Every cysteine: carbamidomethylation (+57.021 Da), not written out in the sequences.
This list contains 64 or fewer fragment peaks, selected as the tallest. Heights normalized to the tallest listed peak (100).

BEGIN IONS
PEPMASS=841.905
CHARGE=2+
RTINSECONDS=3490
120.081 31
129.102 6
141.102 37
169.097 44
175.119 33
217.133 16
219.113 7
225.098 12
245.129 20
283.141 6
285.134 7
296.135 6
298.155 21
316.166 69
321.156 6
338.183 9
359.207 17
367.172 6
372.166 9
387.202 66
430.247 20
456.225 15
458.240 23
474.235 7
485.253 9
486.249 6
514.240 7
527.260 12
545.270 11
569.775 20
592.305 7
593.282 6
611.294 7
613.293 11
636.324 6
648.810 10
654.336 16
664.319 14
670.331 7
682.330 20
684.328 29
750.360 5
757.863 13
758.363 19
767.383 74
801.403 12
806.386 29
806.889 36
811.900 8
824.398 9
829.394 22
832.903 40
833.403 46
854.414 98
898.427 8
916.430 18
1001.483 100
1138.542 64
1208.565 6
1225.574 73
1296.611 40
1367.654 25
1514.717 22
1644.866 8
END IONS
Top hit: APFAASHFSPGQFYR
How sure: secure, 99%
Modified residues: none
Theoretical neutral mass: 1681.8001 Da
Intensity explained: 94%
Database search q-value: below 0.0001
From protein: FAD-binding FR-type domain-containing protein (MXAN_5336, Q1D1I7)
Taxon: Myxococcus xanthus
Fragment annotation:
- immonium F, 120.081
- a_2, 141.102
- b_2, 169.097
- y_1, 175.119
- internal-PF-CO, 217.133
- internal-FA, 219.113
- internal-SH, 225.098
- internal-PF, 245.129
- internal-PGQ, 283.141
- internal-HF, 285.134
- internal-ASH, 296.135
- b_3-H2O, 298.155
- b_3, 316.166
- y_2-NH3, 321.156
- y_2, 338.183
- a_4, 359.207
- internal-AASH, 367.172
- internal-SHF, 372.166
- b_4, 387.202
- a_5, 430.247
- b_5, 458.240
- internal-PFAAS, 474.235
- y_3, 485.253
- b_6-H2O, 527.260
- b_6, 545.270
- y_9^2, 569.775
- internal-PFAASH, 611.294
- y_10^2, 613.293
- y_11^2, 648.810
- a_7, 654.336
- b_7-H2O, 664.319
- y_5, 670.331
- b_7, 682.330
- y_12^2, 684.328
- y_6-NH3, 750.360
- y_13^2, 757.863
- y_13^2 iso1, 758.363
- y_6, 767.383
- a_8, 801.403
- y_14^2, 806.386
- y_14^2 iso1, 806.889
- b_8, 829.394
- precursor-H2O^2, 832.903
- precursor-H2O^2 iso1, 833.403
- y_7, 854.414
- b_9-H2O, 898.427
- b_9, 916.430
- y_8, 1001.483
- y_9, 1138.542
- y_10, 1225.574
- y_11, 1296.611
- y_12, 1367.654
- y_13, 1514.717

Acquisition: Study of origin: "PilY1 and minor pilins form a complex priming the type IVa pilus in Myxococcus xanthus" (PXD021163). The sample originates from Myxococcus xanthus DK 1622. Conditions of this sample: strain: DK1622 derivative. The digest was prepared with trypsin. The experiment used Q Exactive as its mass spectrometer.